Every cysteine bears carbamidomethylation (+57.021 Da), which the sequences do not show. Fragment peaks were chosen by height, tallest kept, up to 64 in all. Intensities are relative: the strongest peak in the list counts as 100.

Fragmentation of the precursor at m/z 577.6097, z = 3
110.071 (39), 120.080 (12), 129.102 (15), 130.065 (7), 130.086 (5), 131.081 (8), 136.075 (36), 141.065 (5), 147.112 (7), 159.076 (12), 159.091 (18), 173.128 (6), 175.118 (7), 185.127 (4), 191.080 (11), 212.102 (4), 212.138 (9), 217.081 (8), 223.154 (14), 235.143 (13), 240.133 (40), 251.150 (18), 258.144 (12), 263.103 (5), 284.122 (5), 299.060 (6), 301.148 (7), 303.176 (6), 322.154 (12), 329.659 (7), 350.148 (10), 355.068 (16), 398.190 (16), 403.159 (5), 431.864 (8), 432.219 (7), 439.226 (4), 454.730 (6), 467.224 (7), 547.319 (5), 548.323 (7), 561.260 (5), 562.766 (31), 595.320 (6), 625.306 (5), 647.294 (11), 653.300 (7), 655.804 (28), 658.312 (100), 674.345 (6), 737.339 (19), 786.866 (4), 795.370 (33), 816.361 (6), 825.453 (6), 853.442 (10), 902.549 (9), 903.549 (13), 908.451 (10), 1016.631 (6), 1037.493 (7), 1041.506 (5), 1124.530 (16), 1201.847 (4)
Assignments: y1 +R 175.118; y3 +AG 303.176; y4 +E 432.219; y5 +E 561.260; y6 +P 658.312; y6++ 329.659; y7 +H 795.370; y7++ 398.190; y8 +L 908.451; y8++ 454.730; y9 +E 1037.493; y10 +S 1124.530; y10++ 562.766; y11++ +W 655.804; y12++ +Y 737.339; y13++ +V 786.866; b2 +GT 159.076; b3 +V 258.144; y11-NH3++ 647.294; b2-H2O 141.065; b3-H2O 240.133; a2 131.081; internal SE 217.081; internal LH-CO 223.154; internal LH 251.150; internal YW-CO 322.154; internal YW 350.148; internal WSE 403.159; internal SELH 467.224; Imm-H 110.071; Imm-Y 136.075; Imm-W 159.091
Peptide call: GTVYWSELHPEEAGR, probability 0.99
PTMs: none
Molecular formula: C77H111N21O25
Calculated mass: 1729.8060 Da
Precursor mass error: +0.7 ppm
Intensity explained: 70%
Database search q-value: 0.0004
Source protein: Uncharacterized protein LOC116297910 (LOC116297910, A0A6P8I3Q6)
Residues the ladder does not order: G1-T2, A13-G14

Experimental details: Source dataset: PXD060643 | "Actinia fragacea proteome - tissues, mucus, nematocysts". The sample was sourced from Actinia fragacea. Sample details: extract: SDT buffer protein extract, trypsin digest. Enzymatic digestion was performed using trypsin. The measurements were made on Q Exactive HF.